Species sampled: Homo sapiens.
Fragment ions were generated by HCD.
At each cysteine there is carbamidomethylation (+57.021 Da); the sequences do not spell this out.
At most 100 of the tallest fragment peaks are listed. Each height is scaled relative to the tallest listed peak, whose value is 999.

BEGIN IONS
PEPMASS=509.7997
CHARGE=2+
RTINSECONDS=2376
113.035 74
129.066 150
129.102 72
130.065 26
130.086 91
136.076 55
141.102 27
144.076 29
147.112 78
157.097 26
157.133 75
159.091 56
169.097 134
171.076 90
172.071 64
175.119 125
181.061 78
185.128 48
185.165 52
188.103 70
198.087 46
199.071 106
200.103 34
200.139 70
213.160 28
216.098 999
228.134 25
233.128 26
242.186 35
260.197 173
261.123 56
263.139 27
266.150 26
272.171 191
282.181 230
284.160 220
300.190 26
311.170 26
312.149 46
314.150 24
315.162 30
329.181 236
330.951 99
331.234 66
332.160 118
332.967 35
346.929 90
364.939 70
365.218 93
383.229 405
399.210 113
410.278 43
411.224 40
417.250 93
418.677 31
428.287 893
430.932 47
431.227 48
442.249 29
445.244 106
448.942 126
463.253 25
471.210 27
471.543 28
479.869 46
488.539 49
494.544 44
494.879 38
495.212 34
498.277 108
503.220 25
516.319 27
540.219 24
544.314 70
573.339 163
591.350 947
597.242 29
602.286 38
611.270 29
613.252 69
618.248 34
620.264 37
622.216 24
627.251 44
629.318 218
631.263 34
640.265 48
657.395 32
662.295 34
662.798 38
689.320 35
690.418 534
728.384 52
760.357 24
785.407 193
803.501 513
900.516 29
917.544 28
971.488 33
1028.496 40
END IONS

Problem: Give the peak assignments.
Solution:
147.112	y1 +K
260.197	y2 +L
331.234	y3 +A
428.287	y4 +P
591.350	y5 +Y
690.418	y6 +V
803.501	y7 +L
917.544	y8 +N
216.098	b2 +TN
329.181	b3 +L
129.102	y1-H2O
130.086	y1-NH3
242.186	y2-H2O
410.278	y4-H2O
900.516	y8-NH3
198.087	b2-H2O
199.071	b2-NH3
311.170	b3-H2O
411.224	b4-NH3
188.103	a2
141.102	int PA-CO
157.133	int AL-CO
169.097	int PA
185.128	int AL
185.165	int LV-CO
200.139	int NL-CO
213.160	int LV
228.134	int NL
233.128	int YP-CO
261.123	int YP
263.139	int VY
282.181	int PAL
332.160	int YPA
431.227	int VYPA
445.244	int YPAL
136.076	Y immonium

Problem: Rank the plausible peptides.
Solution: TNLVYPALK
Probability: 99%
Also possible: none found

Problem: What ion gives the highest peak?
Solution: That's b2 at m/z 216.098, in other words the first 2 residues (TN), charge 1+.

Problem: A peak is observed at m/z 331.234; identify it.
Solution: Identity of m/z 331.234: y3 - the last 3 residues (ALK), charge 1+.

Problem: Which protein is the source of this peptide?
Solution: Hypoxia-inducible factor 1-alpha inhibitor (HIF1AN, Q9NWT6), residues 67 to 75.

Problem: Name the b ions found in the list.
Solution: b2 and b3.